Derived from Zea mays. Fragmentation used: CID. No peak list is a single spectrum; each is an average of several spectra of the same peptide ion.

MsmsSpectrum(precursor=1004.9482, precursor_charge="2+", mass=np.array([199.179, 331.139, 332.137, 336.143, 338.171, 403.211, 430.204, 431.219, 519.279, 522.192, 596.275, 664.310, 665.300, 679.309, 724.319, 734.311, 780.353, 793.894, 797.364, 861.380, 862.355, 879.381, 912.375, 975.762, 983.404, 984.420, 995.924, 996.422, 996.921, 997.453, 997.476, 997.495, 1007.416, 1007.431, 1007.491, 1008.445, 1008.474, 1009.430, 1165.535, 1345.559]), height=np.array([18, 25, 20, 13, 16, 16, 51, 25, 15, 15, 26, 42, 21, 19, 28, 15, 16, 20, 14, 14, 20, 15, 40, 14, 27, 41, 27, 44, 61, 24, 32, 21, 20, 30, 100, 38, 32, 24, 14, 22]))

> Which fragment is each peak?
b3 (331.14), y2 (338.17), b4 (430.20), b6 (664.31), y5 (724.32), b8-H2O (861.38), b8-NH3 (862.36), b8 (879.38), y7 (912.38), y8 (983.40), p-H2O++ (995.92), p-NH3++ (996.42), p-NH3++ M+1 (996.92), b9-H2O (1008.47), b9-NH3 (1009.43), y11 (1345.56)

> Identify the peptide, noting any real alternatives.
C[Carbamidomethyl]LGVAYNTFAGMEQEYR 0.99